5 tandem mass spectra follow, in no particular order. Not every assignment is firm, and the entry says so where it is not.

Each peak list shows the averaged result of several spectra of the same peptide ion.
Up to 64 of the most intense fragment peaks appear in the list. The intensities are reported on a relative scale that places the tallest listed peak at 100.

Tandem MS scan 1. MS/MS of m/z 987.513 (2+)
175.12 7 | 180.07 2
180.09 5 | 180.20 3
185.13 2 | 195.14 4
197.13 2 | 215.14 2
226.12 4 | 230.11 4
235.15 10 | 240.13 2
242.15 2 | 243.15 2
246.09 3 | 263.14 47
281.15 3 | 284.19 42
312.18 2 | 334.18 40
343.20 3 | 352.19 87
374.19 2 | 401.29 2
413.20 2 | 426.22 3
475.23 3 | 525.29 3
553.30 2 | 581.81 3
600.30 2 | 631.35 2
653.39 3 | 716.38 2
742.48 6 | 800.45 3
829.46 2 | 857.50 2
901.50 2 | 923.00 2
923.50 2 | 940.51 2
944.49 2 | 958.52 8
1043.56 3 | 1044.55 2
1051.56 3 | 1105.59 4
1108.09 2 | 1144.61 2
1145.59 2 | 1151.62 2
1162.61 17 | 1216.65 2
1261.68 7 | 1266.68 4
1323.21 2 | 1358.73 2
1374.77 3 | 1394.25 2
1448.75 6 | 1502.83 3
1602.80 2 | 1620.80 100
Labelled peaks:
175.12: y1 +R
312.18: y2 +H
426.22: y3 +N
525.29: y4 +V
653.39: y5 +K
800.45: y6 +F
901.50: y7 +T
958.52: y8 +G
1105.59: y9 +F
553.30: y9^2
1162.61: y10 +G
581.81: y10^2
1261.68: y11 +V
631.35: y11^2
1374.77: y12 +L
1502.83: y13 +Q
923.00: y17^2
940.51: y8-H2O
1144.61: y10-H2O
1145.59: y10-NH3
923.50: y17^2 M+1
Suggested sequence: EGDAVQLVGFGTFKVNHR [secure, 99%]
Chemical formula: C88H136N26O26
Protein match: DNA-binding protein HU-alpha (hupA, P0ACF0)
Protein's organism: Escherichia coli

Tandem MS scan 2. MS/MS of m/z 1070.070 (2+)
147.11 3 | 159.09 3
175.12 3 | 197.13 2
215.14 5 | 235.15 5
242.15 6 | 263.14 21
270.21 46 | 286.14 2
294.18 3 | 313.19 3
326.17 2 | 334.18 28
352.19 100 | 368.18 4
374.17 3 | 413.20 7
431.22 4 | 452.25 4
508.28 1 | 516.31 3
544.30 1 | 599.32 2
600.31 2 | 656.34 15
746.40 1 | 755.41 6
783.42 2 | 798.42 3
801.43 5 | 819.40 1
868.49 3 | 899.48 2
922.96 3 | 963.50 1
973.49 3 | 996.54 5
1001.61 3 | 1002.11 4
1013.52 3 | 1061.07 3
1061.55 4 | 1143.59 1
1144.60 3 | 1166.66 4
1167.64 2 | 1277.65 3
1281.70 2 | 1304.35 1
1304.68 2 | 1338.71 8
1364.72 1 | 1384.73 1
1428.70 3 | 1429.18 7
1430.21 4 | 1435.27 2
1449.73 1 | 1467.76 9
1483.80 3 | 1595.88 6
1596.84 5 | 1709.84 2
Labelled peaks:
147.11: y1 +K
294.18: y2 +F
452.25: y4 +GT
599.32: y5 +F
656.34: y6 +G
755.41: y7 +V
868.49: y8 +L
996.54: y9 +Q
1166.66: y11 +AV
1281.70: y12 +D
1338.71: y13 +G
1467.76: y14 +E
798.42: y15^2 +K
1013.52: y19^2
215.14: b2 +IT
431.22: b4 +ES
544.30: b5 +L
801.43: b7 +KE
973.49: b9 +GD
1143.59: b11 +AV
1384.73: b13 +QL
1483.80: b14 +V
1449.73: y14-H2O
197.13: b2-H2O
326.17: b3-H2O
413.20: b4-H2O
783.42: b7-H2O
516.31: a5
1061.07: parent-H2O^2
1061.55: parent-NH3^2
286.14: internal DAV
Suggested sequence: ITESLKEGDAVQLVGFGTFK [secure, 99%]
Chemical formula: C97H155N23O31
Protein match: DNA-binding protein HU-alpha (hupA, P0ACF0)
Protein's organism: Escherichia coli

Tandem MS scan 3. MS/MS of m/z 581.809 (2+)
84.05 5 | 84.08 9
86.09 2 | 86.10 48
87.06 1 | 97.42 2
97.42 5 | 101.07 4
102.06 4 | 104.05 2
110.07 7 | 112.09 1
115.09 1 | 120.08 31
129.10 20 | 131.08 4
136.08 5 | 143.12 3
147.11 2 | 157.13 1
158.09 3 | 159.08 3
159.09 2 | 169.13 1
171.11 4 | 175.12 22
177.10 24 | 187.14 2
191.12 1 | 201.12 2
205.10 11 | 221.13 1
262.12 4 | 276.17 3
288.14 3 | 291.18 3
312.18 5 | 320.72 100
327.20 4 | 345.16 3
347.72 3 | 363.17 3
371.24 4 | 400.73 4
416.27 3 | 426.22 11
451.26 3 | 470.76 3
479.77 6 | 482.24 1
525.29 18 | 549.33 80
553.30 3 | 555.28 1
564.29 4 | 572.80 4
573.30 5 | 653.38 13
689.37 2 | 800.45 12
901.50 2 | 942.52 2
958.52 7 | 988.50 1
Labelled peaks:
175.12: y1 +R
312.18: y2 +H
426.22: y3 +N
525.29: y4 +V
653.38: y5 +K
327.20: y5^2
800.45: y6 +F
400.73: y6^2
901.50: y7 +T
451.26: y7^2
958.52: y8 +G
479.77: y8^2
553.30: y9^2 +F
205.10: b2 +GF
262.12: b3 +G
363.17: b4 +T
988.50: b9
158.09: y1-NH3
470.76: y8-H2O^2
345.16: b4-H2O
177.10: a2
572.80: parent-H2O^2
573.30: parent-NH3^2
84.08: Imm-K-NH3
87.06: Imm-N
110.07: Imm-H
112.09: Imm-R-NH3
120.08: Imm-F
Suggested sequence: GFGTFKVNHR [secure, 99%]
Chemical formula: C53H79N17O13
Protein match: DNA-binding protein HU-alpha (hupA, P0ACF0)
Protein's organism: Escherichia coli

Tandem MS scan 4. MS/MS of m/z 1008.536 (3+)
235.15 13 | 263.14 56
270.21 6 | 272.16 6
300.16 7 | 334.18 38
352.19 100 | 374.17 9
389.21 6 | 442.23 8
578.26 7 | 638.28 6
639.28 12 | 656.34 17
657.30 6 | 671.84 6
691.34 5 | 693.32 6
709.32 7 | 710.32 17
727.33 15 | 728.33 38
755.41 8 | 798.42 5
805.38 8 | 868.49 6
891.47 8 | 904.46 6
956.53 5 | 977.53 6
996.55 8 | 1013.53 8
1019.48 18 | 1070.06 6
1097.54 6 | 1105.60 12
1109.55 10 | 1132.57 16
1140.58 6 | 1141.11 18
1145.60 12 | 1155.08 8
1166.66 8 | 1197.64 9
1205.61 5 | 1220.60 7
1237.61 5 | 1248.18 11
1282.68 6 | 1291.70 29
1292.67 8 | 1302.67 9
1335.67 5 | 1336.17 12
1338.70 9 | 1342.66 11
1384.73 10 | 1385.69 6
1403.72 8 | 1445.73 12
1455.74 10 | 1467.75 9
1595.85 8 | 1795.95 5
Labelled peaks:
656.34: y6
755.41: y7 +V
868.49: y8 +L
996.55: y9 +Q
1166.66: y11 +AV
1338.70: y13 +GD
1467.75: y14 +E
1595.85: y15 +K
798.42: y15^2
1795.95: y17 +SL
1013.53: y19^2 +TE
1070.06: y20^2 +I
1105.60: y21^2 +A
1141.11: y22^2 +A
1197.64: y23^2 +L
1248.18: y24^2 +T
1291.70: y25^2 +S
1384.73: y26^2 +E[Carbamidomethyl]
442.23: b4
1282.68: y25-H2O^2
Suggested sequence: AALE[Carbamidomethyl]STLAAITESLKEGDAVQLVGFGTFK [favoured, 75%]; [Carbamidomethyl]-AALESTLAAITESLKEGDAVQLVGFGTFK [outside chance, 25%]
Protein match: DNA-binding protein HU-alpha (hupA, P0ACF0)
Protein's organism: Escherichia coli

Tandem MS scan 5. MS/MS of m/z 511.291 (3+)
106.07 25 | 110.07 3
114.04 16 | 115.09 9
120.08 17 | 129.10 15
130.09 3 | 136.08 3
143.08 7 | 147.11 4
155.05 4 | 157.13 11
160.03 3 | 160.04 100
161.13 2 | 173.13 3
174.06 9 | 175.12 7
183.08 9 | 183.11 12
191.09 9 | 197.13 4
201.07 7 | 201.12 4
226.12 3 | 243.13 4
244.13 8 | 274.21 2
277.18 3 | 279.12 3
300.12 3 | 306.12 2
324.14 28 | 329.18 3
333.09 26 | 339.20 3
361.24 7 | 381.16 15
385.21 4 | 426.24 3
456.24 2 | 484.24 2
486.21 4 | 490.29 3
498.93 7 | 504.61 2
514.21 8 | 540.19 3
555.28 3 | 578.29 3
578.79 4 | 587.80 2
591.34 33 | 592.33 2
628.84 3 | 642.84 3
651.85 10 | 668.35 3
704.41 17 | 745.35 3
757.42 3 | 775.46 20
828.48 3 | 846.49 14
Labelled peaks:
147.11: y1 +K
490.29: y4 +E[Methyl]SL
591.34: y5 +T
704.41: y6 +I
775.46: y7 +A
846.49: y8 +A
426.24: y12^3
143.08: b2 +AA
385.21: b4 +LE
757.42: b8
129.10: y1-H2O
130.09: y1-NH3
828.48: y8-H2O
555.28: b6-H2O
668.35: b7-H2O
115.09: a2
592.33: y5 M+1
Suggested sequence: AALESTLAAITE[Methyl]SLK [probable, 90%]; AALESTLAAITESLK[Methyl] [outside chance, 5%]
Chemical formula: C67H118N16O24
Protein match: DNA-binding protein HU-alpha (hupA, P0ACF0)
Protein's organism: Escherichia coli

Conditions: The sample comes from Escherichia coli. The fragments were produced by HCD.